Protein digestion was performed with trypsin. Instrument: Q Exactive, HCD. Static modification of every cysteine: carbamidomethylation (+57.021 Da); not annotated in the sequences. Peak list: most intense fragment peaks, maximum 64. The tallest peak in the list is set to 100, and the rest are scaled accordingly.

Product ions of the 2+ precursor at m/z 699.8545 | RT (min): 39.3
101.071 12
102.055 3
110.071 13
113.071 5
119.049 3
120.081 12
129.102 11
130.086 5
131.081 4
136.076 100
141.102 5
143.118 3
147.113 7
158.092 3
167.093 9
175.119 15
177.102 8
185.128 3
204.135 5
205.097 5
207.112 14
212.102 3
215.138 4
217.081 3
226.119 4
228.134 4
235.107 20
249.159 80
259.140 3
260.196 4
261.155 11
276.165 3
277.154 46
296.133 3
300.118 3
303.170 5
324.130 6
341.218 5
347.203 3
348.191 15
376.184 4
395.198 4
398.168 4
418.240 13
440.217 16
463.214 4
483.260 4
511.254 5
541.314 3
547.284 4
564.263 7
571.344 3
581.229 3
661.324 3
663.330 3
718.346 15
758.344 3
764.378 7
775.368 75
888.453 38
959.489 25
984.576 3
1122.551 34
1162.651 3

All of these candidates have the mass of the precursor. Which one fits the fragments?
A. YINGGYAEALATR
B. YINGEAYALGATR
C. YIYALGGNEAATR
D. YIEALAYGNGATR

C, that is, YIYALGGNEAATR. Matched b and y ions by option: 5 for A, 5 for B, 14 for C and 5 for D.

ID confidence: secure
Identified fragments: Imm-E 102.055, Imm-Y 136.076, y1-NH3 158.092, y1 175.119, AL internal 185.128, YA-CO internal 207.112, LGG internal 228.134, YA internal 235.107, a2 249.159, y2 276.165, b2 277.154, y3 347.203, IYA internal 348.191, y4 418.240, b3 440.217, a4 483.260, b4 511.254, y5 547.284, y6 661.324, y7 718.346, y8-NH3 758.344, y8 775.368, y9 888.453, y10 959.489, y11 1122.551